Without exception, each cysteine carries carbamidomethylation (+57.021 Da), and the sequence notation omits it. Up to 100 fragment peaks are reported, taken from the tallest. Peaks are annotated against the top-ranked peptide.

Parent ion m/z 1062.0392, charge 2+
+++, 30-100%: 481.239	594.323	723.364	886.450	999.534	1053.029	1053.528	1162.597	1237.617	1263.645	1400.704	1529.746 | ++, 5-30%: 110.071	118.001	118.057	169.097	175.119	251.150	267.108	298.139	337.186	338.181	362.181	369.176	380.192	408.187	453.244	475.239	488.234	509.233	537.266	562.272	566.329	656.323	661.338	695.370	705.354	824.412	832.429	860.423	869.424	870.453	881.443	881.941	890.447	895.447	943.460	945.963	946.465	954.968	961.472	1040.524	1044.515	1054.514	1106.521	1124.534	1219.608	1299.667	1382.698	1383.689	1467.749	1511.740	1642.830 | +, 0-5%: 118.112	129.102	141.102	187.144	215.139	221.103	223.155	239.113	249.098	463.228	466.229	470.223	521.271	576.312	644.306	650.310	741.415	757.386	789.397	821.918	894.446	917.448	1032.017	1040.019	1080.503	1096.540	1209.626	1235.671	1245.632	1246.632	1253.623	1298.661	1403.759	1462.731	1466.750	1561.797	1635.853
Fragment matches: 175.119 is y1 +R; 338.181 is y2 +Y; 475.239 is y3 +H; 562.272 is y4 +S; 661.338 is y5 +V; 789.397 is y6 +Q; 886.450 is y7 +P; 999.534 is y8 +L; 1162.597 is y9 +Y; 1263.645 is y10 +T; 1400.704 is y11 +H; 1529.746 is y12 +E; 1642.830 is y13 +L; 821.918 is y13 2+; 890.447 is y14 2+ +H; 954.968 is y15 2+ +E; 215.139 is b2 +TL; 481.239 is b4 +EH; 594.323 is b5 +L; 723.364 is b6 +E; 860.423 is b7 +H; 961.472 is b8 +T; 1124.534 is b9 +Y; 1237.617 is b10 +L; 1462.731 is b12 +PQ; 1561.797 is b13 +V; 869.424 is y7-NH3; 1245.632 is y10-H2O; 1382.698 is y11-H2O; 1511.740 is y12-H2O; 881.443 is y14-H2O 2+; 881.941 is y14-NH3 2+; 945.963 is y15-H2O 2+; 463.228 is b4-H2O; 576.312 is b5-H2O; 705.354 is b6-H2O; 943.460 is b8-H2O; 1106.521 is b9-H2O; 1219.608 is b10-H2O; 187.144 is a2; 453.244 is a4; 566.329 is a5; 695.370 is a6; 832.429 is a7; 1096.540 is a9; 1209.626 is a10; 1053.029 is precursor-H2O 2+; 1053.528 is precursor-NH3 2+; 221.103 is int(HT-H2O); 223.155 is int(HL-CO); 239.113 is int(HT); 249.098 is int(EH-H2O); 251.150 is int(HL); 267.108 is int(EH); 362.181 is int(LEH-H2O); 380.192 is int(LEH); 509.233 is int(EHLE); 110.071 is imm(H); 946.465 is y15-H2O 2+ M+1; 1246.632 is y10-H2O M+1; 1383.689 is y11-H2O M+1
Hits:
  TLEHLEHTYLPQVSHYR (99%)
Calculated monoisotopic mass: 2122.0596 Da
Intensity explained: 80%
Backbone bonds with an ion: 15 of 16
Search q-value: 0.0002
Source protein: Exocyst complex component 6B (EXOC6B, Q9Y2D4)
Location: 162-178

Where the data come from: Source organism: Homo sapiens. Proteolytic enzyme: trypsin. Acquired on Q Exactive with HCD.